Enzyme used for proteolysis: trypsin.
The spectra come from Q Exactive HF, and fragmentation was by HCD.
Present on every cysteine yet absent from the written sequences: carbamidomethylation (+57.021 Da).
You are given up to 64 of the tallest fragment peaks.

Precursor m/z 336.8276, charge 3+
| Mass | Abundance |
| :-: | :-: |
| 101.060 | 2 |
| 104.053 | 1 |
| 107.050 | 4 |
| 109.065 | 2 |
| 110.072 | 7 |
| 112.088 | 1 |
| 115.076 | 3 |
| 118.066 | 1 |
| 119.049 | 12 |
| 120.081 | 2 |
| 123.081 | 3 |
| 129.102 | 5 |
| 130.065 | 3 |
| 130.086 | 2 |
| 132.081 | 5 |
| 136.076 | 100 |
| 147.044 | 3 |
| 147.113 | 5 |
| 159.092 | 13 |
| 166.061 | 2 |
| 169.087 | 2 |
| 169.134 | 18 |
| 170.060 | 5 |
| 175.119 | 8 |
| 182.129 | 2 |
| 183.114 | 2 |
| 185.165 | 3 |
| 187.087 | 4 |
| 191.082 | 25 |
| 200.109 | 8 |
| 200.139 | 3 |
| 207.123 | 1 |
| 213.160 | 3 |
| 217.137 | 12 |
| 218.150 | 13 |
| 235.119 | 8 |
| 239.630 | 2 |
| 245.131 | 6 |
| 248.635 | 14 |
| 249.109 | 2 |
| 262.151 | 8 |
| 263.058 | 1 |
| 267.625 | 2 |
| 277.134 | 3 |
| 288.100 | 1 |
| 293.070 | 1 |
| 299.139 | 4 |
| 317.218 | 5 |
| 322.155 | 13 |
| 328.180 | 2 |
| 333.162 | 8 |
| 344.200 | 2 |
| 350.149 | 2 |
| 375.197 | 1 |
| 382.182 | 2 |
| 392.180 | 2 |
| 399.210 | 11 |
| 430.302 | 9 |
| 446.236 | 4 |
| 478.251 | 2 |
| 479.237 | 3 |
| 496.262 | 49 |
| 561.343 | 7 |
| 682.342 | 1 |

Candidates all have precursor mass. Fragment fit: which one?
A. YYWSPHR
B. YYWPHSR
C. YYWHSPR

(B)

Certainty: 99%
Ions assigned:
- H immonium, 110.072
- R-NH3 immonium, 112.088
- Y immonium, 136.076
- W immonium, 159.092
- y1, 175.119
- y3²⁺, 200.109
- int(PH-CO), 207.123
- int(PH), 235.119
- y4-H2O²⁺, 239.630
- y4²⁺, 248.635
- y2, 262.151
- a2, 299.139
- int(YW-CO), 322.155
- y5-NH3²⁺, 333.162
- int(YW), 350.149
- y3-NH3, 382.182
- y3, 399.210
- y4-H2O, 478.251
- y4-NH3, 479.237
- y4, 496.262
- y5, 682.342